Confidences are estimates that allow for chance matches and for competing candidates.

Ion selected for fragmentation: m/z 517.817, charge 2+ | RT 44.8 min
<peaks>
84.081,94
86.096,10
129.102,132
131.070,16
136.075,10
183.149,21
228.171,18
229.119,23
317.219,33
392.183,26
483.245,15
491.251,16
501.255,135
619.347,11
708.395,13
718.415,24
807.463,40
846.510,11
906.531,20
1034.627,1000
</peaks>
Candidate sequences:
#1 KVVEYVKGL (confidence 90%)
PTMs: none
Formula: C49H83N11O13
Theoretical neutral mass: 1033.6172 Da
Bond coverage: 6 of 8
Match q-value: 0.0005
Species: Homo sapiens
Residues whose order the peaks leave open: E4-Y5, G8-L9
Annotated peaks: 317.219 = y(3)+, 708.395 = y(6)+, 807.463 = y(7)+, 906.531 = y(8)+, 228.171 = b(2)+, 619.347 = b(5)+, 718.415 = b(6)+, 846.510 = b(7)+, 1034.627 = parent+, 84.081 = immonium K-NH3, 86.096 = immonium L/I, 136.075 = immonium Y

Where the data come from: The sample was taken from Homo sapiens. Which protease was used? None; the peptides were measured undigested. Instrument of acquisition: Orbitrap Fusion.